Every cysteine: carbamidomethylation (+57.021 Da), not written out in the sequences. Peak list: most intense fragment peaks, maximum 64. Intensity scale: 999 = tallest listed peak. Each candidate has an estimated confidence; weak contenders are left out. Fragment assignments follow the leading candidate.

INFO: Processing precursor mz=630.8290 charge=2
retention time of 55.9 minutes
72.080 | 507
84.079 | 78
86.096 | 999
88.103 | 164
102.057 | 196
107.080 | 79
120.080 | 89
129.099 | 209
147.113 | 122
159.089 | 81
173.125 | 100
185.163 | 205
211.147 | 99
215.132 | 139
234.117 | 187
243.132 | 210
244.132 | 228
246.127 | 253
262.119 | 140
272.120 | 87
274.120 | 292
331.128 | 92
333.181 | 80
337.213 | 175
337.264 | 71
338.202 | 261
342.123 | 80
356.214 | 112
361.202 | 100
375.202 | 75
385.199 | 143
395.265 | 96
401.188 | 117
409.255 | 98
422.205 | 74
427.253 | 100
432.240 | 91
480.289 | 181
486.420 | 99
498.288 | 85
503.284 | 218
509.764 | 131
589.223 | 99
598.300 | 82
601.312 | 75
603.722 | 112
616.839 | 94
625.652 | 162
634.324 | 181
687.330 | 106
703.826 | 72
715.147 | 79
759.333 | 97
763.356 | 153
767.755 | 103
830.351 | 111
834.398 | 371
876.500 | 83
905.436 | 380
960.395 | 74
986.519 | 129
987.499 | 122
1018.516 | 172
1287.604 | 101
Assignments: 86.10 is immonium L/I | 72.08 is immonium V | 905.44 is y9+ | 834.40 is y8+ | 274.12 is internal-AAM | 338.20 is b3-H2O+ | 503.28 is y5+ | 243.13 is b2+ | 102.06 is a1+ | 480.29 is b5-H2O+ | 1018.52 is y10+ | 763.36 is y7+ | 509.76 is y10++ | 147.11 is y1+ | 356.21 is b3+ | 427.25 is b4+ | 361.20 is y3+ | 432.24 is y4+ | 272.12 is internal-EAA | 498.29 is b5+ | 84.08 is immonium K-NH3
Peptide matches: {"ELLAAMEAADVK": "99%"}
PTMs: none | Theoretical neutral mass: 1259.6431 Da | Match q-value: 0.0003 | Observed mass: 1259.643 Da | Residues whose order the peaks leave open: E1-L2, M6-E7, D10-V11

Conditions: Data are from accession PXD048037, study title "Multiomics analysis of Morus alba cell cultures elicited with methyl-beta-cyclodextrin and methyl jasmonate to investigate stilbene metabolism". Material from Morus alba was analysed. Sample details: material: suspension culture cells; extract: total protein, phenol extraction, tryptic digest. Digestion of the proteins employed trypsin. MS instrument: 6550 iFunnel Q-TOF LC/MS | fragmentation: CID.